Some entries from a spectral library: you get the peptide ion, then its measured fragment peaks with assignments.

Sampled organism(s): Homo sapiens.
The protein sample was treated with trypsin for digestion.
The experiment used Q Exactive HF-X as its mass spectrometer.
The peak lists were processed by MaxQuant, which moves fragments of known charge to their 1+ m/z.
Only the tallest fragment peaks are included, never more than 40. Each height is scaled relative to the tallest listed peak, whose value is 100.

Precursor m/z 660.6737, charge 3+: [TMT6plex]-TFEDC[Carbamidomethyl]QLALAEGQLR
• peak(230.1709, 100) intact tag
• peak(1980.0936, 55)
• peak(110.0715, 43)
• peak(1822.9679, 40)
• peak(120.0811, 39) Imm-F
• peak(376.2767, 34)
• peak(722.3578, 31) b4
• peak(573.3098, 26)
• peak(607.3306, 26) b3
• peak(673.3647, 22) y6
• peak(175.1194, 22) y1
• peak(894.4103, 22)
• peak(133.0433, 22) Imm-C(cam)
• peak(102.0551, 20) Imm-E
• peak(692.3503, 20)
• peak(857.4872, 19) y8
• peak(545.3147, 18)
• peak(786.4486, 17) y7
• peak(473.2844, 17) y4
• peak(1010.4483, 16) b6
• peak(478.2874, 16) b2
• peak(185.1290, 16)
• peak(812.4008, 15)
• peak(876.4002, 15)
• peak(201.0875, 14)
• peak(944.4808, 14)
• peak(1406.7885, 13)
• peak(157.1340, 13)
• peak(815.4377, 12)
• peak(101.0712, 11) Imm-Q
• peak(602.3277, 11) y5
• peak(1007.4942, 11)
• peak(1500.9535, 10)
• peak(136.0760, 10)
• peak(807.3776, 10)
• peak(458.2821, 10)
• peak(1035.6169, 10)
• peak(759.5057, 10)
• peak(791.3792, 10)
• peak(1621.8314, 9)
Conf.: 0.99

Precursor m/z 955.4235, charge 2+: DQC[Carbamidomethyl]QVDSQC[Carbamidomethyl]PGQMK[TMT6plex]
• peak(789.4515, 100) y5
• peak(289.0973, 50) int QC[Carbamidomethyl]
• peak(244.0935, 41) b2
• peak(376.2766, 38) y1
• peak(507.3174, 31) y2
• peak(949.4827, 29) y6
• peak(404.1248, 27) b3
• peak(230.1709, 24) intact tag
• peak(1279.5999, 19) y9
• peak(133.0433, 19) Imm-C(cam)
• peak(178.0649, 16)
• peak(1164.5740, 14) y8
• peak(133.0611, 12)
• peak(272.0707, 11)
• peak(692.3983, 11) y4
• peak(532.1832, 10) b4
• peak(388.1657, 10) int C[Carbamidomethyl]QV
• peak(421.1513, 9)
• peak(313.1150, 9)
• peak(635.3759, 8) y3
• peak(503.1925, 8) int C[Carbamidomethyl]QVD
• peak(441.1741, 7)
• peak(227.0668, 7) b2-NH3
• peak(261.1201, 7)
• peak(283.1408, 6) int PGQ
• peak(1378.6688, 6) y10
• peak(226.0828, 6) b2-H2O
• peak(1060.5139, 5) y7-NH3
• peak(631.2523, 5) b5
• peak(387.0982, 5) b3-NH3
• peak(376.1293, 5) a3
• peak(216.0985, 5) a2
• peak(497.1459, 5)
• peak(932.4557, 5) y6-NH3
• peak(101.0711, 5) Imm-Q
• peak(386.1138, 5) b3-H2O
• peak(486.1663, 5)
• peak(515.1561, 5) b4-NH3
• peak(618.3494, 4) y3-NH3
• peak(400.1295, 4)
Conf.: 0.99

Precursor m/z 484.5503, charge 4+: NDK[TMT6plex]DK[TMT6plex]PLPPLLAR
• peak(230.1710, 100) intact tag
• peak(666.4318, 52) y6
• peak(569.3790, 49) y5
• peak(1059.6227, 29) b5
• peak(183.1498, 23)
• peak(702.3646, 18) b4
• peak(945.5801, 16) int DK[TMT6plex]DK[TMT6plex]
• peak(1725.9454, 15)
• peak(211.1447, 14)
• peak(175.1195, 14) y1
• peak(110.0715, 13)
• peak(376.2769, 12)
• peak(330.2713, 12)
• peak(513.3363, 12)
• peak(313.2449, 11)
• peak(1596.9025, 11)
• peak(1241.7657, 10) a7
• peak(1424.8531, 10)
• peak(1156.6783, 9) b6
• peak(830.5522, 9) int K[TMT6plex]DK[TMT6plex]
• peak(1031.6270, 9) a5
• peak(741.4301, 7)
• peak(157.1260, 7)
• peak(472.3266, 7) y4
• peak(359.2408, 7) y3
• peak(1042.5953, 7) b5-NH3
• peak(1269.7572, 6) b7
• peak(1822.9974, 6)
• peak(1128.6832, 5) a6
• peak(649.4044, 5) y6-NH3
• peak(115.0869, 5)
• peak(324.2290, 5) int PLL
• peak(308.1980, 5) int PLP
• peak(570.3101, 4) b3-NH3
• peak(474.2965, 4)
• peak(1570.8257, 4)
• peak(877.5714, 4)
• peak(1439.7786, 4)
• peak(421.2827, 4) int LPPL
• peak(200.1400, 4)
Conf.: 0.99

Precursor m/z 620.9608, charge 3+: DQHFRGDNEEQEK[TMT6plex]
• peak(215.8074, 100)
• peak(376.2768, 82) y1
• peak(110.0715, 77) Imm-H
• peak(505.3192, 56) y2
• peak(230.1710, 49) intact tag
• peak(250.9881, 47)
• peak(856.3705, 44) b7
• peak(133.0612, 38)
• peak(633.3772, 26) y3
• peak(102.0551, 23) Imm-E
• peak(381.1520, 16) b3
• peak(249.0992, 14)
• peak(616.3519, 13) y3-NH3
• peak(487.3091, 13) y2-H2O
• peak(241.9876, 12)
• peak(112.0872, 11) Imm-R-NH3
• peak(266.1257, 11) int QH
• peak(181.0614, 9)
• peak(1146.5876, 9)
• peak(1071.4612, 8)
• peak(485.7123, 8) b8^2
• peak(419.6827, 8) b7-H2O^2
• peak(1599.5493, 8)
• peak(1241.0385, 8)
• peak(500.3004, 8)
• peak(473.6709, 8)
• peak(420.1758, 8) b7-NH3^2
• peak(741.3675, 8)
• peak(414.6916, 7)
• peak(208.4917, 7)
• peak(492.1441, 7)
• peak(363.1417, 7) b3-H2O
• peak(227.0668, 7) b2-NH3
• peak(333.4670, 7)
• peak(436.7546, 7)
• peak(341.7391, 7)
• peak(101.2007, 7)
• peak(292.3642, 7)
• peak(106.6107, 6)
• peak(123.9977, 6)
Conf.: 0.99